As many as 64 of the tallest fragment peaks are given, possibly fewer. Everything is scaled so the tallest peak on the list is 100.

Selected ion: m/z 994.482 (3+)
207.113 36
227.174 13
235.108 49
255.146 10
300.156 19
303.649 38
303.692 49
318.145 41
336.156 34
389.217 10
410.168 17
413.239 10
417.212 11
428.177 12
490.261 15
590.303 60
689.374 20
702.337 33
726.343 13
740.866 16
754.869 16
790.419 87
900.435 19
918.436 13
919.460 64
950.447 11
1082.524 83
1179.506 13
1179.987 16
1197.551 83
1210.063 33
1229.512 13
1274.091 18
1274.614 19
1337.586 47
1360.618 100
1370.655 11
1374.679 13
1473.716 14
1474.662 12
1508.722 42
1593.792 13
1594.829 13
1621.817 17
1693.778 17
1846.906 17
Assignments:
590.30: y5
689.37: y6
790.42: y7
919.46: y8
1082.52: y9
1197.55: y10
1360.62: y11
1473.72: y12
1693.78: y14
1210.06: y20²⁺
1274.09: y21²⁺
235.11: b2
336.16: b3
1508.72: b13
754.87: b13²⁺
1621.82: b14
950.45: b16²⁺
255.15: y2-NH3
318.15: b3-H2O
417.21: b4-H2O
207.11: a2
726.34: int(PIRDED)
Candidates, best first:
- YATVKPIRDEDGYIYDYETVGNFPR (99%)
Modifications: none | Chemical formula: C136H197N33O43 | Calculated mass: 2980.4243 Da | Matched intensity: 66% | Cleavages seen: 13 of 24 | Source protein: Formate acetyltransferase (pfl, Q59934) | Taxon: Streptococcus mutans | Observed mass: 2980.424 Da

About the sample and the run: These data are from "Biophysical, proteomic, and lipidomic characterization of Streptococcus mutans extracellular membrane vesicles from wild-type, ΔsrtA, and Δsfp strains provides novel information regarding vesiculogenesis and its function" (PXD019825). Taxonomy: Streptococcus mutans serotype C. Recorded for this sample: material: cytoplasmic membrane; medium: Terleckyj defined medium; genotype: wild type. The sample was digested using trypsin. Measured on Q Exactive HF.